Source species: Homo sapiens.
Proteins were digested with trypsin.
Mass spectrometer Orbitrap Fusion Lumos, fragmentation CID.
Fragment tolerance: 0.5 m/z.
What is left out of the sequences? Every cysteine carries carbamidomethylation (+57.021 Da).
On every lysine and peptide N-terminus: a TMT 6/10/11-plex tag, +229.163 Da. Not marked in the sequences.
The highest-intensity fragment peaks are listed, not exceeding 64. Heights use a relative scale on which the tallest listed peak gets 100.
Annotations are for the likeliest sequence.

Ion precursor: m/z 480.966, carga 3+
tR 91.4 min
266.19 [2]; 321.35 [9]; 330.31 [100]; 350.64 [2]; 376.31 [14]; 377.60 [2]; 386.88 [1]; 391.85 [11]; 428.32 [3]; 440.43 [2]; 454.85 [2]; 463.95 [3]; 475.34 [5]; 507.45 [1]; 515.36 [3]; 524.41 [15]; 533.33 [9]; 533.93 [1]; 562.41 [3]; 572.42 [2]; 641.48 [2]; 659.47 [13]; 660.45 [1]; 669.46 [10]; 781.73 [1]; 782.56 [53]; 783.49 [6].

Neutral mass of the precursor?
That works out to 1439.876 Da: (m/z − 1.00728) × 3.

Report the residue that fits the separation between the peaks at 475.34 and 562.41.
The residue matching the gap of 87.07 is serine (S), residue mass 87.03.

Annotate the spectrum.
ion	m/z
y4 2+	330.31
b6	782.56
b9-H2O 2+	524.41
y1	376.31
y4	659.47
b6 2+	391.85
b5	669.46
b9 2+	533.33
b6 iso1	783.49
y2	475.34
y7 2+	463.95
y3	562.41
b3	515.36
b7 2+	440.43
y4-H2O	641.48
y4 iso1	660.45

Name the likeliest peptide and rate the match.
AVDPGLPSVK (near certain)